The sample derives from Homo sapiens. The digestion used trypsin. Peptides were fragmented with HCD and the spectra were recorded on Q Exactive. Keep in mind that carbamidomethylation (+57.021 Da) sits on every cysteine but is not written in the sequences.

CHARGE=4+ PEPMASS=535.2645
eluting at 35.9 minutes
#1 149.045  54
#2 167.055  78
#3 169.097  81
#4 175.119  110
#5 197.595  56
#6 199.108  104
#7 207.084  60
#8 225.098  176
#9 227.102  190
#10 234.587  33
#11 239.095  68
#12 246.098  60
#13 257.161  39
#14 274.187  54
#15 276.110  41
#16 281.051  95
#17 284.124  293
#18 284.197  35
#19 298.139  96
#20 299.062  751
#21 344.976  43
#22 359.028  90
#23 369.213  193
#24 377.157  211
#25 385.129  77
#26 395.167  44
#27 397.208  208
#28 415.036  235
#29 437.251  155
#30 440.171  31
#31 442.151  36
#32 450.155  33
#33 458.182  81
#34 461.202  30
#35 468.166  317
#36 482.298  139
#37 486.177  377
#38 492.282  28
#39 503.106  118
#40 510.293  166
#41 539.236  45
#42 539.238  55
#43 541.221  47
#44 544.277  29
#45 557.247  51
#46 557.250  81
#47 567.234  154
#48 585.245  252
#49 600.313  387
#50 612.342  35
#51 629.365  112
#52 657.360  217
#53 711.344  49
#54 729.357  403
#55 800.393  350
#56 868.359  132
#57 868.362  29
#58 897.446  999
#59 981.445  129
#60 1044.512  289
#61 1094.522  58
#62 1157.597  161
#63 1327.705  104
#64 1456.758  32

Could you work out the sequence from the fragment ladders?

Since the precursor at m/z 535.2645 has charge 4+, its neutral mass is 2137.029 Da.

From the C-terminus, the y series, with water plus one proton (19.018) as its origin:
y1 175.119: +156.101 = R
y2 274.187: +99.068 = V
y3 437.251: +163.064 = Y
y4 600.313: +163.062 = Y
y5 729.357: +129.044 = E
y6 800.393: +71.036 = A
y7 897.446: +97.053 = P
y8 1044.512: +147.066 = F
y9 1157.597: +113.085 = L/I
y11 1327.705: +170.108 = a gap, perhaps A + V, or G + L/I
y12 1456.758: +129.053 = E
Delta mass, final y ion to intact peptide (MH+): 681.28 = a stretch that the mass alone does not identify

From the N-terminus, the b series, with one proton (1.007) as its origin:
b2 225.098: +224.091 = a gap, perhaps H + S
b3 385.129: +160.031 = C(+57.02)
b4 486.177: +101.048 = T
b5 585.245: +99.068 = V
b? 868.362: +283.117 = a gap, perhaps P + W
b? 981.445: +113.083 = L/I
b? 1094.522: +113.077 = L/I

Joining the ladders at b 585.245 and y 1456.758: 97.04 = P
Joining the ladders at b 868.362 and y 1327.705: 57.02 = G

Combined: <gap 224.091>CTVPEGLLFPAEYYVR. These steps give only the mass of each gap. Any L could be I.

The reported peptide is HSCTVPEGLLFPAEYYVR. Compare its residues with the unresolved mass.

The gap of 224.091 is HS, calculated 224.091.
Its calculated mass is 2137.030 Da, and the precursor gives 2137.029.

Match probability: 0.99
Fragment assignments: 169.097 is internal PA, 175.119 is y1, 199.108 is internal PE-CO, 207.084 is b2-H2O, 225.098 is b2, 227.102 is internal PE, 234.587 is b4-H2O²⁺, 257.161 is y2-NH3, 274.187 is y2, 284.124 is b5-H2O²⁺, 284.197 is internal GLL, 298.139 is internal PAE, 385.129 is b3, 397.208 is internal PEGL, 437.251 is y3, 458.182 is a4, 461.202 is internal PAEY, 468.166 is b4-H2O, 486.177 is b4, 510.293 is internal PEGLL, 557.250 is a5, 567.234 is b5-H2O, 585.245 is b5, 600.313 is y4, 657.360 is internal PEGLLF, 711.344 is y5-H2O, 729.357 is y5, 800.393 is y6, 868.362 is b8, 897.446 is y7, 981.445 is b9, 1044.512 is y8, 1094.522 is b10, 1157.597 is y9, 1327.705 is y11, 1456.758 is y12